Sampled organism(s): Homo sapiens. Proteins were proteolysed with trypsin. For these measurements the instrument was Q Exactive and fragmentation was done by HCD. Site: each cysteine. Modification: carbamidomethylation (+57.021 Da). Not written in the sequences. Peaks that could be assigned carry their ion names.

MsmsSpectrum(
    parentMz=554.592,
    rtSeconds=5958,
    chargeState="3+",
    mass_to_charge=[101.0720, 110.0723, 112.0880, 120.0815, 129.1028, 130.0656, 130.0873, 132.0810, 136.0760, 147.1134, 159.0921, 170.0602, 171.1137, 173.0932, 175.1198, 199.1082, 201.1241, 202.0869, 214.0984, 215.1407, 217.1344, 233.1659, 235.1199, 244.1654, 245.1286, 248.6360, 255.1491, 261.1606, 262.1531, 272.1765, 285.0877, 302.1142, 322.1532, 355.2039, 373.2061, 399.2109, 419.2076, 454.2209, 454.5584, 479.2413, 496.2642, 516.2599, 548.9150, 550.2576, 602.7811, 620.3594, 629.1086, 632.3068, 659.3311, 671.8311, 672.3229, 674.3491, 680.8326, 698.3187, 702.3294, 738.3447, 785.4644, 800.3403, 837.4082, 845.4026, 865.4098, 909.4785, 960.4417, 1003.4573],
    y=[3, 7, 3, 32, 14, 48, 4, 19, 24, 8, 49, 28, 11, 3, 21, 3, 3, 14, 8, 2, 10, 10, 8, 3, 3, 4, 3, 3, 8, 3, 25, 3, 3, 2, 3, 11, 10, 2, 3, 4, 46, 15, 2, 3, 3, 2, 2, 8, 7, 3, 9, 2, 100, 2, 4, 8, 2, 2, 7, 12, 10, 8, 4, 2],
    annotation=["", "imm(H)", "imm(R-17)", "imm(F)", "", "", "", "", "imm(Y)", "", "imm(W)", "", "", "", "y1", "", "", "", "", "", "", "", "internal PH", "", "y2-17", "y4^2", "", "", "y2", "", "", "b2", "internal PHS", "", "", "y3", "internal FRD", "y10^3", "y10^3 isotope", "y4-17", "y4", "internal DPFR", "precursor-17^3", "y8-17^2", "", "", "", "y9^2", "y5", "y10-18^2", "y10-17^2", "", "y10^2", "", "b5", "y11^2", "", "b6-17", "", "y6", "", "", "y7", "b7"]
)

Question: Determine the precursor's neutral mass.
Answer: M = (m/z − 1.00728) × 3 = 1660.754 Da.

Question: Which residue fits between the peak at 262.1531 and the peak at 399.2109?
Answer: Difference 137.0578, in line with histidine (H) (residue mass 137.0589).

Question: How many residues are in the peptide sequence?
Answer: The peptide has 12 residues.

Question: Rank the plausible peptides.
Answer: WDPFRDWYPHSR, very high, 99%